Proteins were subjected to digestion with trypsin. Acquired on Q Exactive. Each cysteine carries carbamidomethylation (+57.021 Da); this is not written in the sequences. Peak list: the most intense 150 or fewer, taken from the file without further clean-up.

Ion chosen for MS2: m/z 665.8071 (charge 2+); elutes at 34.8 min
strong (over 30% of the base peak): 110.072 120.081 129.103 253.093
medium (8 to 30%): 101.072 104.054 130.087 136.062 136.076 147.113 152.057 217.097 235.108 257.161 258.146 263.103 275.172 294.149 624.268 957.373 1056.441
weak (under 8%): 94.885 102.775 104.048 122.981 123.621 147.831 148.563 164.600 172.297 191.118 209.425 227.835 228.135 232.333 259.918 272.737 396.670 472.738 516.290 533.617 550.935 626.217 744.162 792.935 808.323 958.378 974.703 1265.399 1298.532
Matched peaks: 147.11 [y1], 275.17 [y2], 253.09 [b2], 626.22 [b6], 957.37 [b9], 1056.44 [b10], 129.10 [y1-H2O], 130.09 [y1-NH3], 257.16 [y2-H2O], 258.15 [y2-NH3], 808.32 [b8-H2O], 101.07 [immonium Q], 104.05 [immonium M], 110.07 [immonium H], 958.38 [b9 13C]
Interpretation: HDGSDNLSMVQK
How sure: good
Runners-up: -
Mods: none
Mass error: +1.0 ppm
Bond coverage: 5 of 11
Measured neutral mass: 1329.600 Da